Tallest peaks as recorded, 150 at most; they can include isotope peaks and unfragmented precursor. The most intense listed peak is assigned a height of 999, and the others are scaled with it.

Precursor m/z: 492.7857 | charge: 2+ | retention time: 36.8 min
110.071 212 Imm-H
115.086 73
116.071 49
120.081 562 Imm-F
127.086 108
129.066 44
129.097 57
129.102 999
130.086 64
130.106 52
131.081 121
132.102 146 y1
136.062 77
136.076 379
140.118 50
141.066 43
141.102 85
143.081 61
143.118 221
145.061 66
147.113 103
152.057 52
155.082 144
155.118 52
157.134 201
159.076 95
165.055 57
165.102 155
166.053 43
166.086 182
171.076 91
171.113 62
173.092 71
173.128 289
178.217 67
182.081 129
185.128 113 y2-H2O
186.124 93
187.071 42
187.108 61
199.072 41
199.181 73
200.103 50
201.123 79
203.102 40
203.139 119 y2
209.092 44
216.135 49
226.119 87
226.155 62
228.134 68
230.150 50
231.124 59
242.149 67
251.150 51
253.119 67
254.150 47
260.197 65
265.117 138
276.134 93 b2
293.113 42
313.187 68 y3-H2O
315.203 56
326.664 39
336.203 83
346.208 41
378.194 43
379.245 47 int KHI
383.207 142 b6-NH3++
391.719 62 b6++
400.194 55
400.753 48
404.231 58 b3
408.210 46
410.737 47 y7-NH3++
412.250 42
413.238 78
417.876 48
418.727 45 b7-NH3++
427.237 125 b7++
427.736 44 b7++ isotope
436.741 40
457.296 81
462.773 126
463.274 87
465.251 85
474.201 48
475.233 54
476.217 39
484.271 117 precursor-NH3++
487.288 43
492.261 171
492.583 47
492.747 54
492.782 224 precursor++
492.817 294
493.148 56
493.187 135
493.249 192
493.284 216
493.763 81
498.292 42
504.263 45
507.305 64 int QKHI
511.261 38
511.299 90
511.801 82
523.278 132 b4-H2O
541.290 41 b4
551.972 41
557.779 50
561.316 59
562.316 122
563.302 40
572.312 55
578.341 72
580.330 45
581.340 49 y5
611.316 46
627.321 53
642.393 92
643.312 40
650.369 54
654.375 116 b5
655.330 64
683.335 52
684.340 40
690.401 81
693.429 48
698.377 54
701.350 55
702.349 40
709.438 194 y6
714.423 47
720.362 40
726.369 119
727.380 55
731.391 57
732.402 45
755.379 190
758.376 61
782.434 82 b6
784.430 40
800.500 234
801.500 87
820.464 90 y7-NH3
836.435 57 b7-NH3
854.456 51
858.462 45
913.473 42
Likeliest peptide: FQKHIQAL
Match probability: 95%
PTMs: none; Mass error: +1.6 ppm; Bonds covered: 6 of 7; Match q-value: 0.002; Protein match: Insulin-degrading enzyme (IDE, P14735); Residues: 882-889; Organism: Homo sapiens; Precursor neutral mass: 983.557 Da

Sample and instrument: organism=Homo sapiens. Sample conditions: extract: HLA-I bound peptides (immunoprecipitation). The peptides were measured without protease digestion. Instrument used: Orbitrap Fusion Lumos. Fragmentation used: HCD.